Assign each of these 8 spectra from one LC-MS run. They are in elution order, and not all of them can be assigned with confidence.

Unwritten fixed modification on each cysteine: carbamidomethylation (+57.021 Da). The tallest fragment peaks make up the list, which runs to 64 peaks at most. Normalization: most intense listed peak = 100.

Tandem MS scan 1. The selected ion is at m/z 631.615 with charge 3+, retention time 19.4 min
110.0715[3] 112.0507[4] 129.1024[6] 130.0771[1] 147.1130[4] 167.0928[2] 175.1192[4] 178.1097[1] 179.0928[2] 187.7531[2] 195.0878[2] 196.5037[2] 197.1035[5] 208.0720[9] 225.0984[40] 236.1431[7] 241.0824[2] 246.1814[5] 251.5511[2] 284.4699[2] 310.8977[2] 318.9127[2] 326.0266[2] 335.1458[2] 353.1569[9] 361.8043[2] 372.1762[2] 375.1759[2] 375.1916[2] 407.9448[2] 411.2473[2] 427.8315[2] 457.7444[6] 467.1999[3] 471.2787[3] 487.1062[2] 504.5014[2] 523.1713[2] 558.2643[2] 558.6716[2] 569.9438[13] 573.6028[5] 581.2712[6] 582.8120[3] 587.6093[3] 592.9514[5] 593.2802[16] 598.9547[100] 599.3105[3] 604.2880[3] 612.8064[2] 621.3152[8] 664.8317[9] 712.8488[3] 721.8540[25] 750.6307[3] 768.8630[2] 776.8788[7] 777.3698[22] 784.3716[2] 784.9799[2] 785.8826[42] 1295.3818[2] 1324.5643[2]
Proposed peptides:
#1 SHQNSPTELNTDRAS[+79.9663]R 90%
Modified residues: phosphorylation on S15
Calculated monoisotopic mass: 1891.8174 Da
Share of listed intensity explained: 60%
Taxon: Mus musculus
Neutral mass: 1891.823 Da
Assigned peaks:
110.0715[3](imm(H)) 112.0507[4](unknown) 129.1024[6](unknown) 130.0771[1](unknown) 147.1130[4](unknown) 167.0928[2](unknown) 175.1192[4](y_1) 178.1097[1](unknown) 179.0928[2](unknown) 187.7531[2](unknown) 195.0878[2](unknown) 196.5037[2](unknown) 197.1035[5](a_2) 208.0720[9](unknown) 225.0984[40](b_2) 236.1431[7](y_4-H3PO4++) 241.0824[2](unknown) 246.1814[5](unknown) 251.5511[2](unknown) 284.4699[2](unknown) 310.8977[2](unknown) 318.9127[2](unknown) 326.0266[2](unknown) 335.1458[2](b_3-H2O) 353.1569[9](b_3) 361.8043[2](unknown) 372.1762[2](unknown) 375.1759[2](unknown) 375.1916[2](unknown) 407.9448[2](unknown) 411.2473[2](unknown) 427.8315[2](unknown) 457.7444[6](y_8-H3PO4++) 467.1999[3](b_4) 471.2787[3](y_4-H3PO4) 487.1062[2](unknown) 504.5014[2](unknown) 523.1713[2](unknown) 558.2643[2](unknown) 558.6716[2](unknown) 569.9438[13](unknown) 573.6028[5](unknown) 581.2712[6](unknown) 582.8120[3](unknown) 587.6093[3](unknown) 592.9514[5](unknown) 593.2802[16](unknown) 598.9547[100](precursor-H3PO4+++) 599.3105[3](unknown) 604.2880[3](unknown) 612.8064[2](unknown) 621.3152[8](y_11-H3PO4++) 664.8317[9](y_12-H3PO4++) 712.8488[3](unknown) 721.8540[25](y_13-H3PO4++) 750.6307[3](unknown) 768.8630[2](unknown) 776.8788[7](unknown) 777.3698[22](unknown) 784.3716[2](unknown) 784.9799[2](unknown) 785.8826[42](y_14-H3PO4++) 1295.3818[2](unknown) 1324.5643[2](unknown)

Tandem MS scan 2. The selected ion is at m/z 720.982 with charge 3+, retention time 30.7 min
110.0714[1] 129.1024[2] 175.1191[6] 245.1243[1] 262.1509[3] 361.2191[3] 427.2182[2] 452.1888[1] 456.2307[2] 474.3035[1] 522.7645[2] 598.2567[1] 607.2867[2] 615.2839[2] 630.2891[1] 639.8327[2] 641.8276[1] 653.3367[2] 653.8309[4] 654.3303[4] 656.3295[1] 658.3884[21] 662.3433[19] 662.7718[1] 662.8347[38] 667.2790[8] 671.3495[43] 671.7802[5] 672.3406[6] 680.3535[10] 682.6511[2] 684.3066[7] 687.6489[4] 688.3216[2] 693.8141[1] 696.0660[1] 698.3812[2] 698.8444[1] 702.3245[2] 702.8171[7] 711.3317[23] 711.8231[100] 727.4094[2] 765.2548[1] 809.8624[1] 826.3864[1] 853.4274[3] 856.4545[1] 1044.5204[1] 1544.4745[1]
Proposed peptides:
#1 DSLSTHTSPSQS[+79.9663]PNSVHGSR 40%
#2 DSLSTHTS[+79.9663]PSQSPNSVHGSR 20%
#3 DSLS[+79.9663]THTSPSQSPNSVHGSR 10%
#4 DSLSTHTSPS[+79.9663]QSPNSVHGSR 5%
#5 something else 25%
Neutral mass: 2159.924 Da
Assigned peaks for the first candidate:
110.0714[1](imm(H)) 129.1024[2](unknown) 175.1191[6](y_1) 245.1243[1](y_2-NH3) 262.1509[3](y_2) 361.2191[3](unknown) 427.2182[2](y_8++) 452.1888[1](unknown) 456.2307[2](y_4) 474.3035[1](unknown) 522.7645[2](unknown) 598.2567[1](unknown) 607.2867[2](unknown) 615.2839[2](unknown) 630.2891[1](unknown) 639.8327[2](unknown) 641.8276[1](unknown) 653.3367[2](unknown) 653.8309[4](unknown) 654.3303[4](unknown) 656.3295[1](unknown) 658.3884[21](unknown) 662.3433[19](unknown) 662.7718[1](unknown) 662.8347[38](unknown) 667.2790[8](unknown) 671.3495[43](unknown) 671.7802[5](unknown) 672.3406[6](unknown) 680.3535[10](unknown) 682.6511[2](unknown) 684.3066[7](unknown) 687.6489[4](unknown) 688.3216[2](precursor-H3PO4+++) 693.8141[1](unknown) 696.0660[1](unknown) 698.3812[2](unknown) 698.8444[1](unknown) 702.3245[2](unknown) 702.8171[7](unknown) 711.3317[23](unknown) 711.8231[100](unknown) 727.4094[2](unknown) 765.2548[1](unknown) 809.8624[1](unknown) 826.3864[1](unknown) 853.4274[3](y_8) 856.4545[1](unknown) 1044.5204[1](unknown) 1544.4745[1](unknown)

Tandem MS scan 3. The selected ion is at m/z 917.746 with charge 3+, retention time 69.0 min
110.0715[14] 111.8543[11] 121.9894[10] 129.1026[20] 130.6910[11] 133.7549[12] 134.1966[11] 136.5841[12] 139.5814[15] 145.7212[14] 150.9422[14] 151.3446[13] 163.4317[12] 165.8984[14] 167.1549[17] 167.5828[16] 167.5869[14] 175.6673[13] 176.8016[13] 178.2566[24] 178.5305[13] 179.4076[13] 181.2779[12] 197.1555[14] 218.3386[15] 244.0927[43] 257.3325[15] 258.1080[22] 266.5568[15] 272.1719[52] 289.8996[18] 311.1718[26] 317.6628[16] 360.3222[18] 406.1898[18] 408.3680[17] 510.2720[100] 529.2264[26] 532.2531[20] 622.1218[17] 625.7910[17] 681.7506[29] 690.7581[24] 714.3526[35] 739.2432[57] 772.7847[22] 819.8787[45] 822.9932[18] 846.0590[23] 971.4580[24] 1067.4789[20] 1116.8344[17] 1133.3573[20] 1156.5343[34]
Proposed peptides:
#1 DEAAAAAGGEGAAAPGEQAGGAGAEGAAGGEPR 60%
#2 something else 40%
Neutral mass: 2750.216 Da
Assigned peaks:
110.0715[14](unknown) 111.8543[11](unknown) 121.9894[10](unknown) 129.1026[20](unknown) 130.6910[11](unknown) 133.7549[12](unknown) 134.1966[11](unknown) 136.5841[12](unknown) 139.5814[15](unknown) 145.7212[14](unknown) 150.9422[14](unknown) 151.3446[13](unknown) 163.4317[12](unknown) 165.8984[14](unknown) 167.1549[17](unknown) 167.5828[16](unknown) 167.5869[14](unknown) 175.6673[13](unknown) 176.8016[13](unknown) 178.2566[24](unknown) 178.5305[13](unknown) 179.4076[13](unknown) 181.2779[12](unknown) 197.1555[14](unknown) 218.3386[15](unknown) 244.0927[43](internal-GGE) 257.3325[15](unknown) 258.1080[22](internal-EGA) 266.5568[15](unknown) 272.1719[52](y_2) 289.8996[18](unknown) 311.1718[26](internal-AAAP) 317.6628[16](unknown) 360.3222[18](unknown) 406.1898[18](unknown) 408.3680[17](unknown) 510.2720[100](unknown) 529.2264[26](b_6) 532.2531[20](unknown) 622.1218[17](unknown) 625.7910[17](unknown) 681.7506[29](unknown) 690.7581[24](unknown) 714.3526[35](y_8) 739.2432[57](unknown) 772.7847[22](unknown) 819.8787[45](y_19++) 822.9932[18](unknown) 846.0590[23](unknown) 971.4580[24](y_11) 1067.4789[20](y_26-H2O++) 1116.8344[17](unknown) 1133.3573[20](unknown) 1156.5343[34](y_14)

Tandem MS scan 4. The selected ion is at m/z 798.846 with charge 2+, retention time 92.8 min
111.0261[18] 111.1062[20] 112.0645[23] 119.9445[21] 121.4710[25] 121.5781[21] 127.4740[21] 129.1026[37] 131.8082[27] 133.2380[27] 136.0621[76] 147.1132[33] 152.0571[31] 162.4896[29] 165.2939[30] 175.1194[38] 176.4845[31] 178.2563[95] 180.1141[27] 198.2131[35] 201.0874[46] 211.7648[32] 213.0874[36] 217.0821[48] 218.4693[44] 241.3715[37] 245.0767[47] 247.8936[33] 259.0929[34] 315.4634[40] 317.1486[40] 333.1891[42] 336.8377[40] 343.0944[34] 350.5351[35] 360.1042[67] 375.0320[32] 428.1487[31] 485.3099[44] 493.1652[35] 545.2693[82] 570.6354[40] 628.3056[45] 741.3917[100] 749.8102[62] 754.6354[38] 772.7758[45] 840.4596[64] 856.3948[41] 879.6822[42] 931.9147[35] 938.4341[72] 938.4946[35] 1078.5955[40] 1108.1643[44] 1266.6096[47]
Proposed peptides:
#1 AEDEDVVLT[+79.9663]PDGTR 95%
Modified residues: phosphorylation on T9
Calculated monoisotopic mass: 1595.6716 Da
Share of listed intensity explained: 24%
Taxon: Mus musculus
Neutral mass: 1595.677 Da
Assigned peaks:
111.0261[18](unknown) 111.1062[20](unknown) 112.0645[23](unknown) 119.9445[21](unknown) 121.4710[25](unknown) 121.5781[21](unknown) 127.4740[21](unknown) 129.1026[37](unknown) 131.8082[27](unknown) 133.2380[27](unknown) 136.0621[76](unknown) 147.1132[33](unknown) 152.0571[31](unknown) 162.4896[29](unknown) 165.2939[30](unknown) 175.1194[38](y_1) 176.4845[31](unknown) 178.2563[95](unknown) 180.1141[27](unknown) 198.2131[35](unknown) 201.0874[46](b_2) 211.7648[32](unknown) 213.0874[36](unknown) 217.0821[48](unknown) 218.4693[44](unknown) 241.3715[37](unknown) 245.0767[47](unknown) 247.8936[33](unknown) 259.0929[34](unknown) 315.4634[40](unknown) 317.1486[40](unknown) 333.1891[42](y_3) 336.8377[40](unknown) 343.0944[34](unknown) 350.5351[35](unknown) 360.1042[67](internal-DED) 375.0320[32](unknown) 428.1487[31](unknown) 485.3099[44](unknown) 493.1652[35](unknown) 545.2693[82](y_5) 570.6354[40](unknown) 628.3056[45](y_6-H3PO4) 741.3917[100](y_7-H3PO4) 749.8102[62](unknown) 754.6354[38](unknown) 772.7758[45](unknown) 840.4596[64](y_8-H3PO4) 856.3948[41](unknown) 879.6822[42](unknown) 931.9147[35](unknown) 938.4341[72](y_8) 938.4946[35](unknown) 1078.5955[40](unknown) 1108.1643[44](unknown) 1266.6096[47](unknown)

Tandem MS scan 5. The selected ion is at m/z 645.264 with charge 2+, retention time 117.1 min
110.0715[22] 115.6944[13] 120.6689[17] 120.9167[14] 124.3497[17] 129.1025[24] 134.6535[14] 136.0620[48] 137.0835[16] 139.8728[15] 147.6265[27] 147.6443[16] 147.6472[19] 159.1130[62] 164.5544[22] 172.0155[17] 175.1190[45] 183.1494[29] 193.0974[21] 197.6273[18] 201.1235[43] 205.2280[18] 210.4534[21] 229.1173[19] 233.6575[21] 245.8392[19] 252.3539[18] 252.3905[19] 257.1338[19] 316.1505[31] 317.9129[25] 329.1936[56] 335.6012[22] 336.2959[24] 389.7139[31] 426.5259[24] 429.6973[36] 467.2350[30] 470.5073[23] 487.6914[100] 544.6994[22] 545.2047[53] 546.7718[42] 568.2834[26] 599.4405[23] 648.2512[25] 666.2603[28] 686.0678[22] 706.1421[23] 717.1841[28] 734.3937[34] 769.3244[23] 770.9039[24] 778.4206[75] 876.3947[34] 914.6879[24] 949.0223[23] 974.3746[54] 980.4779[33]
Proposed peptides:
#1 ISDPLT[+79.9663]SS[+79.9663]PGR 50%
#2 ISDPLTS[+79.9663]S[+79.9663]PGR 35%
#3 ISDPLT[+79.9663]S[+79.9663]SPGR 10%
Taxon: Mus musculus
Neutral mass: 1288.513 Da
Assigned peaks for the first candidate:
110.0715[22](unknown) 115.6944[13](unknown) 120.6689[17](unknown) 120.9167[14](unknown) 124.3497[17](unknown) 129.1025[24](unknown) 134.6535[14](unknown) 136.0620[48](unknown) 137.0835[16](unknown) 139.8728[15](unknown) 147.6265[27](unknown) 147.6443[16](unknown) 147.6472[19](unknown) 159.1130[62](unknown) 164.5544[22](unknown) 172.0155[17](unknown) 175.1190[45](y_1) 183.1494[29](unknown) 193.0974[21](unknown) 197.6273[18](unknown) 201.1235[43](b_2) 205.2280[18](unknown) 210.4534[21](unknown) 229.1173[19](unknown) 233.6575[21](unknown) 245.8392[19](unknown) 252.3539[18](unknown) 252.3905[19](unknown) 257.1338[19](unknown) 316.1505[31](b_3) 317.9129[25](unknown) 329.1936[56](y_3) 335.6012[22](unknown) 336.2959[24](unknown) 389.7139[31](unknown) 426.5259[24](unknown) 429.6973[36](unknown) 467.2350[30](unknown) 470.5073[23](unknown) 487.6914[100](y_8++) 544.6994[22](unknown) 545.2047[53](y_9++) 546.7718[42](unknown) 568.2834[26](unknown) 599.4405[23](unknown) 648.2512[25](unknown) 666.2603[28](y_6-H3PO4) 686.0678[22](unknown) 706.1421[23](unknown) 717.1841[28](unknown) 734.3937[34](unknown) 769.3244[23](unknown) 770.9039[24](unknown) 778.4206[75](unknown) 876.3947[34](y_8-H3PO4) 914.6879[24](unknown) 949.0223[23](unknown) 974.3746[54](y_8) 980.4779[33](unknown)

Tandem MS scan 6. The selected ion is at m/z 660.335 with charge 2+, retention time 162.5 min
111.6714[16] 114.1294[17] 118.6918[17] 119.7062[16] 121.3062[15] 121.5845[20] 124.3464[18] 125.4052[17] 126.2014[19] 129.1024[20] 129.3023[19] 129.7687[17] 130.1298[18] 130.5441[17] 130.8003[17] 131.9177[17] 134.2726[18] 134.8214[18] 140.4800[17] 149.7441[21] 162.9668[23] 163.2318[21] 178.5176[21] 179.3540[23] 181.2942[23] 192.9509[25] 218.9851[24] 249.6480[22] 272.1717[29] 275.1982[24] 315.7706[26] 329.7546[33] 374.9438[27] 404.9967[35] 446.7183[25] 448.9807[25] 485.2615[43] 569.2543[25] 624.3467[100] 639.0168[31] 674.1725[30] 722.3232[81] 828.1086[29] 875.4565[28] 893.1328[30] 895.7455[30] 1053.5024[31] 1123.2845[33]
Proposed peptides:
#1 EELLLPSVS[+79.9663]PR 30%
#2 EELLLPS[+79.9663]VSPR 5%
#3 something else 65%
Neutral mass: 1318.655 Da
Assigned peaks for the first candidate:
111.6714[16](unknown) 114.1294[17](unknown) 118.6918[17](unknown) 119.7062[16](unknown) 121.3062[15](unknown) 121.5845[20](unknown) 124.3464[18](unknown) 125.4052[17](unknown) 126.2014[19](unknown) 129.1024[20](unknown) 129.3023[19](unknown) 129.7687[17](unknown) 130.1298[18](unknown) 130.5441[17](unknown) 130.8003[17](unknown) 131.9177[17](unknown) 134.2726[18](unknown) 134.8214[18](unknown) 140.4800[17](unknown) 149.7441[21](unknown) 162.9668[23](unknown) 163.2318[21](unknown) 178.5176[21](unknown) 179.3540[23](unknown) 181.2942[23](unknown) 192.9509[25](unknown) 218.9851[24](unknown) 249.6480[22](unknown) 272.1717[29](y_2) 275.1982[24](unknown) 315.7706[26](unknown) 329.7546[33](unknown) 374.9438[27](unknown) 404.9967[35](unknown) 446.7183[25](unknown) 448.9807[25](unknown) 485.2615[43](b_4) 569.2543[25](unknown) 624.3467[100](y_6-H3PO4) 639.0168[31](unknown) 674.1725[30](unknown) 722.3232[81](y_6) 828.1086[29](unknown) 875.4565[28](unknown) 893.1328[30](unknown) 895.7455[30](unknown) 1053.5024[31](unknown) 1123.2845[33](unknown)

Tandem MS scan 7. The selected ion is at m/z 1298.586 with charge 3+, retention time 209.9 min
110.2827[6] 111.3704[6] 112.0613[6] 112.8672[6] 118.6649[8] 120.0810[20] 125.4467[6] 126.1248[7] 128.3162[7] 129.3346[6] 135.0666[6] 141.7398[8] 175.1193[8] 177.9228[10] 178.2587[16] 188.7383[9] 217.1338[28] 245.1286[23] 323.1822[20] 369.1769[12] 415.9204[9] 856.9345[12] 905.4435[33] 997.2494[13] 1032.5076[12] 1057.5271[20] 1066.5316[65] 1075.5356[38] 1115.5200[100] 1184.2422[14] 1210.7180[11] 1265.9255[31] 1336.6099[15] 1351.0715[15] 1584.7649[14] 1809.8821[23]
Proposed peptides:
#1 FPPSTPSEVLS[+79.9663]PTEDPRS[+79.9663]PPACSSSSSSLFSAVVAR 20%
#2 FPPST[+79.9663]PSEVLSPTEDPRS[+79.9663]PPACSSSSSSLFSAVVAR 10%
#3 FPPS[+79.9663]TPSEVLSPTEDPRS[+79.9663]PPACSSSSSSLFSAVVAR 5%
#4 FPPSTPS[+79.9663]EVLSPTEDPRS[+79.9663]PPACSSSSSSLFSAVVAR 5%
#5 something else 60%
Neutral mass: 3892.736 Da
Assigned peaks for the first candidate:
110.2827[6](unknown) 111.3704[6](unknown) 112.0613[6](unknown) 112.8672[6](unknown) 118.6649[8](unknown) 120.0810[20](imm(F)) 125.4467[6](unknown) 126.1248[7](unknown) 128.3162[7](unknown) 129.3346[6](unknown) 135.0666[6](unknown) 141.7398[8](unknown) 175.1193[8](y_1) 177.9228[10](unknown) 178.2587[16](unknown) 188.7383[9](unknown) 217.1338[28](a_2) 245.1286[23](b_2) 323.1822[20](unknown) 369.1769[12](unknown) 415.9204[9](unknown) 856.9345[12](unknown) 905.4435[33](y_18++) 997.2494[13](unknown) 1032.5076[12](unknown) 1057.5271[20](unknown) 1066.5316[65](y_21-H3PO4++) 1075.5356[38](unknown) 1115.5200[100](y_21++) 1184.2422[14](unknown) 1210.7180[11](unknown) 1265.9255[31](precursor-H3PO4+++) 1336.6099[15](y_25++) 1351.0715[15](unknown) 1584.7649[14](unknown) 1809.8821[23](y_18)

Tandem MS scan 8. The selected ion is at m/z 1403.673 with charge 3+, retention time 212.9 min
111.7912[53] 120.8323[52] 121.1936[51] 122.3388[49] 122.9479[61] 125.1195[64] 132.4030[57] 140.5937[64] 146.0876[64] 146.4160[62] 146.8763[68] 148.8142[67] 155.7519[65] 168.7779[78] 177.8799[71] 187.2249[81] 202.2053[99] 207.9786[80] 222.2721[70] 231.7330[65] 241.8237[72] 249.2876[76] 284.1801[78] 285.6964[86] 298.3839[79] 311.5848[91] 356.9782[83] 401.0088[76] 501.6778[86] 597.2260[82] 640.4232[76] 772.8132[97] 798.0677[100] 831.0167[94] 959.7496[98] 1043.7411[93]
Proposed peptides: no reliable match
Neutral mass: 4207.997 Da

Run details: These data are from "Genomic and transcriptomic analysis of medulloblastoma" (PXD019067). The biological source of the sample is Mus musculus. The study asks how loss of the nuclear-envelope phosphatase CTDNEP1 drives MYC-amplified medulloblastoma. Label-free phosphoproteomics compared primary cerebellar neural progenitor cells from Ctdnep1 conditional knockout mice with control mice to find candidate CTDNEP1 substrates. The sample: material: cerebellar neural progenitor cells (primary culture); extract: phosphopeptides. The digesting enzyme was trypsin. These spectra were measured on LTQ Orbitrap Elite.